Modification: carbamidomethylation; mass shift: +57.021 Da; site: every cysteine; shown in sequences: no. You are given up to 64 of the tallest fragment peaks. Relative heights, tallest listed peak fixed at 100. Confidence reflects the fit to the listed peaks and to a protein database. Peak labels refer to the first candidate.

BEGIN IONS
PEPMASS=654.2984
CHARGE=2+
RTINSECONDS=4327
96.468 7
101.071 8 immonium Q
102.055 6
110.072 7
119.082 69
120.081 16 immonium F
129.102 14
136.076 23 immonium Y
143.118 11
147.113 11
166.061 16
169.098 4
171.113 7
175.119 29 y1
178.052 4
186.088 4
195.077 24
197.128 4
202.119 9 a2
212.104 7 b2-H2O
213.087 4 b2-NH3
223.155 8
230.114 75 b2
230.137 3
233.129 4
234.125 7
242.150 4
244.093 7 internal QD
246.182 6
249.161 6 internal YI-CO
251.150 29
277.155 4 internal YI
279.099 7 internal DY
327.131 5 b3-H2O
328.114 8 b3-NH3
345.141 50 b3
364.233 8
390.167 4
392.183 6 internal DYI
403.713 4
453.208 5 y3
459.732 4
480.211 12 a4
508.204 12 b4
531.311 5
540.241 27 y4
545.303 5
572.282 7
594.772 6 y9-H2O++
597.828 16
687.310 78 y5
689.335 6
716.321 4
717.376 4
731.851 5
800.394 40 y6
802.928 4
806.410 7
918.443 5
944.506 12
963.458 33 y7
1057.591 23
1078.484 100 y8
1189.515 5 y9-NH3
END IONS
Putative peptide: TQDYIFSYDR - 0.99
Modifications: none; Calculated monoisotopic mass: 1306.5830 Da; Precursor error: -0.6 ppm; Intensity explained: 61%; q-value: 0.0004; Protein match: Probable arginine--tRNA ligase, cytoplasmic (WBGene00109464, A0A454XR76); Protein positions: 615-624
Apparently also in the isolation window: IHLNLADVGEVK/2 at m/z 654.37, with y1 147.113, y2 246.182, b2 251.150, b3 364.233, y5 531.311, y7 717.376, y9 944.506, y10 1057.591

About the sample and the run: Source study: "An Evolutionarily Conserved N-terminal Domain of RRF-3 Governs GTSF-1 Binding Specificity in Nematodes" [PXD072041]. Species in the dataset: Caenorhabditis briggsae and Pristionchus pacificus. The study tests whether the nematode GTSF-1 binds the RNA-dependent RNA polymerase RRF-3, rather than PIWI, across nematode species, and maps the binding domain. Immunoprecipitation with mass spectrometry of GTSF-1 from gravid adult lysates of C. briggsae and P. pacificus was compared with rabbit IgG control pull-downs or gtsf-1 deletion animals, with 4 biological replicates. Conditions of this sample: material: whole animals (gravid adults); genotype: wild type; treatment: IgG control (rabbit IgG); time: adult; extract: immunoprecipitation. Protein cleavage by trypsin. Instrument: Q Exactive Plus, HCD.